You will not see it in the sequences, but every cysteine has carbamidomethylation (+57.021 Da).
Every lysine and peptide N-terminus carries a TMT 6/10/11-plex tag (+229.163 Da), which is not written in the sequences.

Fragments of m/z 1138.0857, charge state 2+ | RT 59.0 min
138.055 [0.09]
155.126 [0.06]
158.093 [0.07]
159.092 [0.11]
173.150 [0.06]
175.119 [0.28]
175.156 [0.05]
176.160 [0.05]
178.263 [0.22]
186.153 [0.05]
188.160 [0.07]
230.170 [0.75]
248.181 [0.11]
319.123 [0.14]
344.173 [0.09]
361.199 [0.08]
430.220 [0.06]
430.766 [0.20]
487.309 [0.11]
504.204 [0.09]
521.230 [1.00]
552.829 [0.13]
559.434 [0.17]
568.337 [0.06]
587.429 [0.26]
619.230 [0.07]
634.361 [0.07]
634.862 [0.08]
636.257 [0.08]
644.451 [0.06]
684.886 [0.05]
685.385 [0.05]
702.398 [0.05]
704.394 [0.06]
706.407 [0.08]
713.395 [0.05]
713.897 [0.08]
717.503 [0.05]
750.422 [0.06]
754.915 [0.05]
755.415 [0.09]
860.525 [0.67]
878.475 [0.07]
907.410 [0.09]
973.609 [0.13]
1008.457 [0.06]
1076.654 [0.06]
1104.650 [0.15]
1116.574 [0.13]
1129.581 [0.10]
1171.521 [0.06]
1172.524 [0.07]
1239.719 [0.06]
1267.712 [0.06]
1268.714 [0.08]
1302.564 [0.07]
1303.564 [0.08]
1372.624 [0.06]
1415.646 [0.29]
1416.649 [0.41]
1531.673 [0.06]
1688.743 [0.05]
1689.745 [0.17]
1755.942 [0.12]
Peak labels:
175.119 → y1 +R
361.199 → y2 +W
521.230 → y3 +C
636.257 → y4 +D
907.410 → y7 +GTI
1008.457 → y8 +T
1171.521 → y9 +Y
1302.564 → y10 +M
1415.646 → y11 +I
1688.743 → y14 +GTD
587.429 → b1 +K
644.451 → b2 +G
860.525 → b4 +TD
973.609 → b5 +I
1104.650 → b6 +M
1267.712 → b7 +Y
634.361 → b7(2+)
684.886 → b8(2+) +T
713.395 → b9(2+) +G
158.093 → y1-NH3
344.173 → y2-NH3
504.204 → y3-NH3
619.230 → y4-NH3
704.394 → b9-H2O(2+)
754.915 → b10-H2O(2+)
559.434 → a1
717.503 → a3
1076.654 → a6
1239.719 → a7
1129.581 → prec-NH3(2+)
159.092 → W immonium
230.170 → intact tag
634.862 → b7(2+) isotope
685.385 → b8(2+) isotope
1172.524 → y9 isotope
1268.714 → b7 isotope
1303.564 → y10 isotope
1416.649 → y11 isotope
Best match: KGTDIMYTGTIDCWR (near certain, 99%)
PTMs: only the fixed ones
Formula: C94[13C]8H161N23[15N]2O29S2
Calculated mass: 2274.1543 Da
Cleavages seen: 12 of 14
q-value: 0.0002
Measured neutral mass: 2274.157 Da

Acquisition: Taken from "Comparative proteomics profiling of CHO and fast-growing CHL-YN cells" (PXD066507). Organism: Cricetulus griseus. The sample: tmt channels: CHO-K1-IgG cells, CHL-YN-IgG cells, lung tissue (triplicates); fraction: 12. Cleavage enzyme: trypsin. Mass spectrometer: Orbitrap Fusion Lumos. Fragmentation method: HCD.